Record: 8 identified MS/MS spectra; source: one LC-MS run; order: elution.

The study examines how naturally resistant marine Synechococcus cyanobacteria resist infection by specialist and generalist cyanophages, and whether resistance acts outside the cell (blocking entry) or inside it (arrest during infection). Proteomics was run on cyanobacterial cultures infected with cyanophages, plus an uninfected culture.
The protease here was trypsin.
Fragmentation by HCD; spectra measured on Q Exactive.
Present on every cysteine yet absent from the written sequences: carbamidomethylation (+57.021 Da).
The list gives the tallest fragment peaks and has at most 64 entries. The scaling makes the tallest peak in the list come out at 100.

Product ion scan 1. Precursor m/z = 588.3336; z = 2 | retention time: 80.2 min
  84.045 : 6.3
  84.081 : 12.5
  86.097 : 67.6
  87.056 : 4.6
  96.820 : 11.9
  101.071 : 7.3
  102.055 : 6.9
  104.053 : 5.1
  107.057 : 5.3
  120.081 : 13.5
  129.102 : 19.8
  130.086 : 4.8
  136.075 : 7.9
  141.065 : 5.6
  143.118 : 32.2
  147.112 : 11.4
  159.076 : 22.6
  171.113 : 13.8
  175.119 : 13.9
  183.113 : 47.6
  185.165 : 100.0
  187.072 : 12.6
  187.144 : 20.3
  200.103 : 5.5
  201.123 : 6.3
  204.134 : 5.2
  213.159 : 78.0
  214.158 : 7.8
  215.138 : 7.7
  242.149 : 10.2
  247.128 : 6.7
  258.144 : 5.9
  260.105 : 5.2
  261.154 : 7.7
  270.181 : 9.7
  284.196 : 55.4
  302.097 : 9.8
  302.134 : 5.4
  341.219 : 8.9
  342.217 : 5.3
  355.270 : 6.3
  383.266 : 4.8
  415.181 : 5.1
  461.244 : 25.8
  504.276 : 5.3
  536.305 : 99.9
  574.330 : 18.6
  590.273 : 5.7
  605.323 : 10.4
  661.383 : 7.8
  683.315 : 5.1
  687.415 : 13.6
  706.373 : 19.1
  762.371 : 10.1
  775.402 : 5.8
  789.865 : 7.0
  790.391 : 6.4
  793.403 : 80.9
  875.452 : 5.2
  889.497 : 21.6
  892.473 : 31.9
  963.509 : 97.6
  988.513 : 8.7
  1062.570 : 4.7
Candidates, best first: {"LVAVSTTETVR": "confident"}
Theoretical neutral mass: 1174.6558 Da
Peak labels: 84.045 -> imm(E-H2O) | 86.097 -> imm(L/I) | 102.055 -> imm(E) | 143.118 -> internal VA-CO | 171.113 -> internal VA | 175.119 -> y1 | 183.113 -> internal TV-H2O | 185.165 -> a2 | 201.123 -> internal TV | 213.159 -> b2 | 258.144 -> internal AVS | 270.181 -> internal VAV | 284.196 -> b3 | 355.270 -> a4 | 383.266 -> b4 | 504.276 -> y4 | 605.323 -> y5 | 706.373 -> y6 | 793.403 -> y7 | 875.452 -> y8-NH3 | 892.473 -> y8 | 963.509 -> y9 | 1062.570 -> y10

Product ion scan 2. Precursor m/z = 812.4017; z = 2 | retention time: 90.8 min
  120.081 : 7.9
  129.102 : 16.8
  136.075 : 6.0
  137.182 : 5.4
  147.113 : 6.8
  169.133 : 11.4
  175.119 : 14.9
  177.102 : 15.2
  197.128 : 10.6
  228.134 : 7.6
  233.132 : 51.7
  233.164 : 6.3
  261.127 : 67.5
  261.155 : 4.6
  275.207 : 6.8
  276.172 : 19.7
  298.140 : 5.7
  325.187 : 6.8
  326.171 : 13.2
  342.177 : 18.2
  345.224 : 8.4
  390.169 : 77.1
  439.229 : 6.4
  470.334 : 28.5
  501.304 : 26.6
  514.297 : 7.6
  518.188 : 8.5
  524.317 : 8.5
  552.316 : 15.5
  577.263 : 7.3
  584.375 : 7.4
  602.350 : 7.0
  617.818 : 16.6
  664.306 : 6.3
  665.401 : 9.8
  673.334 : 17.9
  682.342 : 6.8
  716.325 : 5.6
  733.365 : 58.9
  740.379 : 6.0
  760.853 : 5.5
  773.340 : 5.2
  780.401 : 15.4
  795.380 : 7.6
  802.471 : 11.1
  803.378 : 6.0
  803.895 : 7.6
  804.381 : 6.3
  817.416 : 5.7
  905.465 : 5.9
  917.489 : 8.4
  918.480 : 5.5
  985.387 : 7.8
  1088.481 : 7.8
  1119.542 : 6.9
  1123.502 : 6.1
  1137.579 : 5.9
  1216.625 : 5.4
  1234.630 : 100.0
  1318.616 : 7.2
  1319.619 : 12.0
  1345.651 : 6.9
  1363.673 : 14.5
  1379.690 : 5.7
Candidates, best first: {"M(ox)IEPGYDSLTPEKK": "confident"}
Theoretical neutral mass: 1622.7862 Da
Peak labels: 129.102 -> y1-H2O | 136.075 -> imm(Y) | 147.113 -> y1 | 197.128 -> b2-CH4SO | 233.132 -> a2 | 261.127 -> b2 | 275.207 -> y2 | 326.171 -> b3-CH4SO | 390.169 -> b3 | 501.304 -> y4 | 602.350 -> y5 | 617.818 -> y11++ | 673.334 -> y12-H2O++ | 682.342 -> y12++ | 780.401 -> prec-CH4SO++ | 802.471 -> y7 | 917.489 -> y8 | 1123.502 -> b10 | 1137.579 -> y10 | 1216.625 -> y11-H2O | 1234.630 -> y11 | 1345.651 -> y12-H2O | 1363.673 -> y12

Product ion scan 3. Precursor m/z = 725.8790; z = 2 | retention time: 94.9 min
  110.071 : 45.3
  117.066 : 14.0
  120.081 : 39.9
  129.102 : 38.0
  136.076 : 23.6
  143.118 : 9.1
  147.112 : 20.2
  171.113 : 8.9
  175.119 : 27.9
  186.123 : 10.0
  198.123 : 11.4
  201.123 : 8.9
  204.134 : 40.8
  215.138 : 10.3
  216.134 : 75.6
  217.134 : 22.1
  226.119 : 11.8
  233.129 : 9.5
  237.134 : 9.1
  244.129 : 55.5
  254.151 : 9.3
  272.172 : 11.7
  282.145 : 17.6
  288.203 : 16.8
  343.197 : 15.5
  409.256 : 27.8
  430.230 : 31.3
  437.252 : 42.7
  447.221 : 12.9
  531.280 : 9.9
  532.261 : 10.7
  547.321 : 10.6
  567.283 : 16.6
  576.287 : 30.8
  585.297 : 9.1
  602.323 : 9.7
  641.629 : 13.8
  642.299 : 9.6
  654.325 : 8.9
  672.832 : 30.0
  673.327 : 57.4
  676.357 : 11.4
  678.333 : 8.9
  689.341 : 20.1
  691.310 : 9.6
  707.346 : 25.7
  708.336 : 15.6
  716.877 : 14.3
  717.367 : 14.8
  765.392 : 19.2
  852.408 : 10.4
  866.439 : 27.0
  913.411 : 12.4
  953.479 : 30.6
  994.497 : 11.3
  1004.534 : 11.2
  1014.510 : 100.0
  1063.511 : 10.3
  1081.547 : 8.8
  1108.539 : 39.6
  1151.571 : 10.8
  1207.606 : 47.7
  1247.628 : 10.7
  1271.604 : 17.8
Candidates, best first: {"VTVHPELLDNEGK": "confident"}
Theoretical neutral mass: 1449.7464 Da
Peak labels: 110.071 -> imm(H) | 129.102 -> y1-H2O | 147.112 -> y1 | 186.123 -> y2-H2O | 201.123 -> b2 | 204.134 -> y2 | 409.256 -> a4 | 437.252 -> b4 | 447.221 -> y4 | 567.283 -> y10-H2O++ | 576.287 -> y10++ | 676.357 -> y12++ | 716.877 -> prec-H2O++ | 717.367 -> prec-NH3++ | 1004.534 -> b9 | 1014.510 -> y9 | 1151.571 -> y10 | 1247.628 -> b11

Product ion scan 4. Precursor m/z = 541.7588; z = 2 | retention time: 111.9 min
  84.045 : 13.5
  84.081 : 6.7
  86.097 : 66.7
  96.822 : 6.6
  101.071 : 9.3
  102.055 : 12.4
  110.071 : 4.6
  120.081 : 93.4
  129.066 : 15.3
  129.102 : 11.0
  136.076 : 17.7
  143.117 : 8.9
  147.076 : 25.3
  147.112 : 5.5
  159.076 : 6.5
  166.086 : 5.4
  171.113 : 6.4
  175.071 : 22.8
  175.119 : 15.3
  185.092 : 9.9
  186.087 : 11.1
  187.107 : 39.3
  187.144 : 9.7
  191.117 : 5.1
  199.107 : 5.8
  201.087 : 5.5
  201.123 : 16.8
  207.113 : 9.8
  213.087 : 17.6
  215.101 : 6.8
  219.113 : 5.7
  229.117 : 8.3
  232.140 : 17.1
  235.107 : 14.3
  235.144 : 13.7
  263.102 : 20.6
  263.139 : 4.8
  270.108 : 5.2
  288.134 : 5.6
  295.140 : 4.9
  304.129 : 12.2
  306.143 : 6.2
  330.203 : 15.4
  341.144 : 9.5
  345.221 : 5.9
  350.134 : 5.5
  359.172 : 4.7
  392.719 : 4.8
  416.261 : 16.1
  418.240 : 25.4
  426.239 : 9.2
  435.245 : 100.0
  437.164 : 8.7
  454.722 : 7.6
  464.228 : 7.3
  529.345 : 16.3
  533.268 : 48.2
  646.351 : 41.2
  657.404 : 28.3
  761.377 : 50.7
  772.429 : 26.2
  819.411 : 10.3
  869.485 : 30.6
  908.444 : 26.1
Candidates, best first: {"SSFDLDSVGR": "confident"}
Theoretical neutral mass: 1081.5040 Da
Peak labels: 86.097 -> imm(L/I) | 120.081 -> imm(F) | 147.076 -> a2 | 175.071 -> b2 | 175.119 -> y1 | 187.107 -> internal SV | 201.123 -> internal DL-CO | 207.113 -> internal SF-CO | 229.117 -> internal DL | 232.140 -> y2 | 235.107 -> internal SF | 263.102 -> internal FD | 304.129 -> b3-H2O | 350.134 -> internal SFD | 418.240 -> y4 | 437.164 -> b4 | 454.722 -> y8++ | 533.268 -> y5 | 646.351 -> y6 | 761.377 -> y7 | 908.444 -> y8
Probably co-isolated: DVPDGALAIGR/2 at m/z 542.29, with 215.101 -> b2 | 345.221 -> y3 | 416.261 -> y4 | 529.345 -> y5 | 657.404 -> y7 | 772.429 -> y8 | 869.485 -> y9

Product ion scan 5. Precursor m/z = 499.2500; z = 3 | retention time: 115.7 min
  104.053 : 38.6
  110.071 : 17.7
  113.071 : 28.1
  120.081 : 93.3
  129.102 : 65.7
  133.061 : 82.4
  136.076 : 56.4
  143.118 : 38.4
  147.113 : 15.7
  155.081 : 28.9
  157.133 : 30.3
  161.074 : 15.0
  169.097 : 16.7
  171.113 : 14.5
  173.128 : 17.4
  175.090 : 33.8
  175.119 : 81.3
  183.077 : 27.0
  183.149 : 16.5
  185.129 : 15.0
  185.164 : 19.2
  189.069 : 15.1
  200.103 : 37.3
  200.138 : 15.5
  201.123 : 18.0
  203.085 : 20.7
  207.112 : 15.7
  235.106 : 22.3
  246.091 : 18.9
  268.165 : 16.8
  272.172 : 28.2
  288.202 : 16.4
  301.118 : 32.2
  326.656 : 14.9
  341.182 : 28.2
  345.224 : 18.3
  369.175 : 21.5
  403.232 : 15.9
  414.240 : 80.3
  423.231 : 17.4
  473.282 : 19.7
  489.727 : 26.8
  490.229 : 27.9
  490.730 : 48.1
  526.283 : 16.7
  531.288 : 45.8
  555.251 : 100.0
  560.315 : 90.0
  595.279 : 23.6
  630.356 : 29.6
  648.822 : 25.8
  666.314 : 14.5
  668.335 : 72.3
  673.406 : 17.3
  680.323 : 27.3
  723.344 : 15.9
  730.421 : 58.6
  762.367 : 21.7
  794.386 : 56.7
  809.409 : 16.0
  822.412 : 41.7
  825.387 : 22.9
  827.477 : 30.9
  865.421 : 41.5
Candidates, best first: {"AQMNLLDSHDVPR": "fairly confident"}
Theoretical neutral mass: 1494.7249 Da
Peak labels: 104.053 -> imm(M) | 110.071 -> imm(H) | 175.119 -> y1 | 183.077 -> b2-NH3 | 200.103 -> b2 | 272.172 -> y2 | 526.283 -> y9++ | 648.822 -> y11++ | 825.387 -> y7
Probably co-isolated: GREPDLPGISQAVR/3 at m/z 498.94, with 345.224 -> y3 | 473.282 -> y4 | 555.251 -> b5 | 560.315 -> y5 | 668.335 -> b6 | 730.421 -> y7 | 822.412 -> b8 | 827.477 -> y8

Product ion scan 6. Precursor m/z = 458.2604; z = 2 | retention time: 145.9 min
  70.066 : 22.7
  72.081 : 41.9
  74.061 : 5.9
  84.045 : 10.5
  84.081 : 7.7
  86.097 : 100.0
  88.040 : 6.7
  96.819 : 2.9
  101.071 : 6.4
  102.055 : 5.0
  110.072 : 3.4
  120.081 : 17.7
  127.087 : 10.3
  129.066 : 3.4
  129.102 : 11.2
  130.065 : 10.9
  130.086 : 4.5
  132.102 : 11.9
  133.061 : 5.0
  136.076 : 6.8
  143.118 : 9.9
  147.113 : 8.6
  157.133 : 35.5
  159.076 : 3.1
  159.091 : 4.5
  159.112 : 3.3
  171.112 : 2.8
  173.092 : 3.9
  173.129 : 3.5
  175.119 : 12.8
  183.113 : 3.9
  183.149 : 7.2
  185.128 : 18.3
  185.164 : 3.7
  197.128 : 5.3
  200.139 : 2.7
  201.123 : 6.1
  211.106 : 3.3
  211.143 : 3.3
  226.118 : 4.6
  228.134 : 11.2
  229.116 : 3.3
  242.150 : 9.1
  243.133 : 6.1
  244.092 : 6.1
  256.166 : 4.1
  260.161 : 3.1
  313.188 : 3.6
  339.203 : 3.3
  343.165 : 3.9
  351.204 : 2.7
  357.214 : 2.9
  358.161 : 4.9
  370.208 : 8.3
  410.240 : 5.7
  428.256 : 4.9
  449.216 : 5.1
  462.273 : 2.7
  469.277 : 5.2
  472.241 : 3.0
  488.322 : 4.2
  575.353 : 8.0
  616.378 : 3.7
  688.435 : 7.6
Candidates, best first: {"AIATALDQI": "confident"}
Theoretical neutral mass: 914.5073 Da
Peak labels: 74.061 -> imm(T) | 84.045 -> imm(Q-NH3) | 86.097 -> imm(L/I) | 88.040 -> imm(D) | 101.071 -> imm(Q) | 132.102 -> y1 | 157.133 -> a2 | 185.128 -> b2 | 242.150 -> y2-H2O | 243.133 -> y2-NH3 | 256.166 -> b3 | 260.161 -> y2 | 339.203 -> b4-H2O | 357.214 -> b4 | 358.161 -> y3-NH3 | 410.240 -> b5-H2O | 428.256 -> b5

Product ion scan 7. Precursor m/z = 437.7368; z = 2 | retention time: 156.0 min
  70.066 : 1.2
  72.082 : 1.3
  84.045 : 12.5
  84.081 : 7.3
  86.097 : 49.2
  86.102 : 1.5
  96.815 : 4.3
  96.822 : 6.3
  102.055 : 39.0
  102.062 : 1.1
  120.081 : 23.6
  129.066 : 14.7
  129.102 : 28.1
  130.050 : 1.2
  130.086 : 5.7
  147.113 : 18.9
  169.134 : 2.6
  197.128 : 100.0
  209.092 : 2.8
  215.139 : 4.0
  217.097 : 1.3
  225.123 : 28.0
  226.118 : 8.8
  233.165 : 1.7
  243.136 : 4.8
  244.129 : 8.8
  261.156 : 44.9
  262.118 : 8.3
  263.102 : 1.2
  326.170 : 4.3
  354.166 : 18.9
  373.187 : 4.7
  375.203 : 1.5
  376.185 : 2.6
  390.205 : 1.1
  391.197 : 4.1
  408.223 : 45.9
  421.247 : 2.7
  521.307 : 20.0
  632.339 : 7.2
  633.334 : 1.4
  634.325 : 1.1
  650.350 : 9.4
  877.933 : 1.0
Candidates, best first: {"(pyro)-QIELFNK": "confident"}
Theoretical neutral mass: 873.4596 Da
Peak labels: 84.045 -> a1 | 84.081 -> imm(K-NH3) | 86.097 -> imm(L/I) | 102.055 -> imm(E) | 120.081 -> imm(F) | 129.102 -> y1-H2O | 130.086 -> y1-NH3 | 147.113 -> y1 | 197.128 -> a2 | 215.139 -> internal IE-CO | 225.123 -> b2 | 243.136 -> internal IE | 244.129 -> y2-NH3 | 261.156 -> y2 | 262.118 -> internal FN | 326.170 -> a3 | 354.166 -> b3 | 375.203 -> internal LFN | 390.205 -> internal ELF | 391.197 -> y3-NH3 | 408.223 -> y3 | 521.307 -> y4 | 632.339 -> y5-H2O | 650.350 -> y5

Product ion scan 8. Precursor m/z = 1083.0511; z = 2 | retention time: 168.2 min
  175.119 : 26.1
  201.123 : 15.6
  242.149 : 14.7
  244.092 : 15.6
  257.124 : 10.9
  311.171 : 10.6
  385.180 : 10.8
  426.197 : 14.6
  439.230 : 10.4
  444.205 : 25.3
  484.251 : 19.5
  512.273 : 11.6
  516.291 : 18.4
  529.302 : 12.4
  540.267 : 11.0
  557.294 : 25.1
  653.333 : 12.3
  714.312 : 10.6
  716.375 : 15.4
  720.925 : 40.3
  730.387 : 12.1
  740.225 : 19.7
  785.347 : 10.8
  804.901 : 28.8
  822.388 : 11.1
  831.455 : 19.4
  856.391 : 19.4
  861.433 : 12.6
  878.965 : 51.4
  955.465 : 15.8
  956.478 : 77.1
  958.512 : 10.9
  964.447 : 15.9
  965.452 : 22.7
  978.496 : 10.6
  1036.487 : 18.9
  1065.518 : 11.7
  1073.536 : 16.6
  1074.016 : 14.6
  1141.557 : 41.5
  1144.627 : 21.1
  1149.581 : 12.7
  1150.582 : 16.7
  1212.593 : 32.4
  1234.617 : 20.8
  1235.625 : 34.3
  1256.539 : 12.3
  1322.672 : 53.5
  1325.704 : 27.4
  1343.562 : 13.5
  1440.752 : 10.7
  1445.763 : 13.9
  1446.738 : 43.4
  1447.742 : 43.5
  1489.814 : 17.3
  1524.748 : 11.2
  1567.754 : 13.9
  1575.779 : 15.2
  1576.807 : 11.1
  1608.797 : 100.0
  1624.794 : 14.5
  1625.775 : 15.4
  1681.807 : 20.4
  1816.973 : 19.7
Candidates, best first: {"SLDQLPADLAGQPDLDAAAQR": "fairly confident"}
Theoretical neutral mass: 2164.0760 Da
Peak labels: 175.119 -> y1 | 201.123 -> b2 | 242.149 -> internal LAG | 257.124 -> internal AGQ | 426.197 -> b4-H2O | 444.205 -> b4 | 516.291 -> y5 | 540.267 -> b5-NH3 | 557.294 -> b5 | 804.901 -> y16++ | 956.478 -> y9 | 1141.557 -> y11 | 1212.593 -> y12 | 1608.797 -> y16